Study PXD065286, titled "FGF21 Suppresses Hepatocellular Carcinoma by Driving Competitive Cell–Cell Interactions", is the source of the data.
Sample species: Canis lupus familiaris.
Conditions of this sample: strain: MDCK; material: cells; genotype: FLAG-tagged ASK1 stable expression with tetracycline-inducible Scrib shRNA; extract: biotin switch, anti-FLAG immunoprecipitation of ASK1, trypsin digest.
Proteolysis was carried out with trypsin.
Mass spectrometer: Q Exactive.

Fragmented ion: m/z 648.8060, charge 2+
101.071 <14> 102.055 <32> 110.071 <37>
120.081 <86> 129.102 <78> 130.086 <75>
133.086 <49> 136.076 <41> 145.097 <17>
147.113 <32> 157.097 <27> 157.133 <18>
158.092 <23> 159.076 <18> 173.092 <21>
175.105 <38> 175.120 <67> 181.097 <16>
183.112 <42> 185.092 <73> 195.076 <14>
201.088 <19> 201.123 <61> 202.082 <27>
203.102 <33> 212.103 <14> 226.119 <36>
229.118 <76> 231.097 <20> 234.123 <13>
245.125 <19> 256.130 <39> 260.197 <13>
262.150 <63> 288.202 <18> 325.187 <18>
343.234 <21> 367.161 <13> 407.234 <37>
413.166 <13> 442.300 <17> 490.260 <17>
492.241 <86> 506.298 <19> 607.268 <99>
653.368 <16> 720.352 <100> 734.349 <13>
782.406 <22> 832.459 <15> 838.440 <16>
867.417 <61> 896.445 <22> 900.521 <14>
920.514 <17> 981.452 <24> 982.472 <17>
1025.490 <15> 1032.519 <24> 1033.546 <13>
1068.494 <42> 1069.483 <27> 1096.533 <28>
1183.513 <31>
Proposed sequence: LDSNFLDTESR (confidence 0.99)
Modified residues: none
Monoisotopic mass: 1295.5994 Da
Precursor error: -1.5 ppm
From protein: mitogen-activated protein kinase kinase kinase (MAP3K5, A0A8C0M897)
Observed mass: 1295.597 Da
Peptide ends: one end was not made by the enzyme
Residues whose order the peaks leave open: T8-E9
Fragment ions: 720.352 = y6; 607.268 = y5; 492.241 = y4; 120.081 = imm. F; 229.118 = b2; 175.120 = y1; 262.150 = y2; 201.123 = a2; 867.417 = y7; 1068.494 = y9; 203.102 = TE-28 internal; 102.055 = imm. E; 1183.513 = y10; 202.082 = SN internal; 981.452 = y8; 158.092 = y1-17; 231.097 = TE internal; 245.125 = y2-17; 413.166 = b4-17